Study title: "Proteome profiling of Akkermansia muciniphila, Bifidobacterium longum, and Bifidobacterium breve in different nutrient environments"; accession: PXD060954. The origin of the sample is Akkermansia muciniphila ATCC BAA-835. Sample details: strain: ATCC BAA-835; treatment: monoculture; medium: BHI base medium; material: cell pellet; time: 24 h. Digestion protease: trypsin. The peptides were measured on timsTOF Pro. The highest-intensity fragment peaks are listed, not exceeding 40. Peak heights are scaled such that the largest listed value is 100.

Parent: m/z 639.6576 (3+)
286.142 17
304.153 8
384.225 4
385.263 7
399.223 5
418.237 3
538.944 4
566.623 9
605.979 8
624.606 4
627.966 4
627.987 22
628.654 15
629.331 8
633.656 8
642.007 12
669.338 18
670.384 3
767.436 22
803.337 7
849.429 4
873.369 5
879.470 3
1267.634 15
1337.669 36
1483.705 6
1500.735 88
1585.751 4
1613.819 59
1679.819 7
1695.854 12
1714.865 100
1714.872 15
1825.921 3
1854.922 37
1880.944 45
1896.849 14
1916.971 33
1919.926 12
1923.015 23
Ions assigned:
286.14 → b3-H2O+
304.15 → b3+
399.22 → b4-H2O+
605.98 → y15+++
629.33 → y5+
633.66 → precursor-H2O+++
669.34 → y11++
849.43 → y14-NH3++
879.47 → y7+
1337.67 → y11+
1483.71 → y12-NH3+
1500.74 → y12+
1613.82 → y13+
1714.87 → y14+
1916.97 → precursor+
Suggested sequence: TTTLYAC[Carbamidomethyl]LNHINRPDK [0.90]
Modifications: carbamidomethylation on C7
Formula: C82H133N25O26S
Monoisotopic mass: 1915.9574 Da
Intensity explained: 44%
Source protein: Type II secretion system protein E (Amuc_1586, B2ULL9)
Species: Akkermansia muciniphila
Neutral mass: 1915.951 Da
Residues whose order the peaks leave open: A6-N9, H10-I11, N12-K16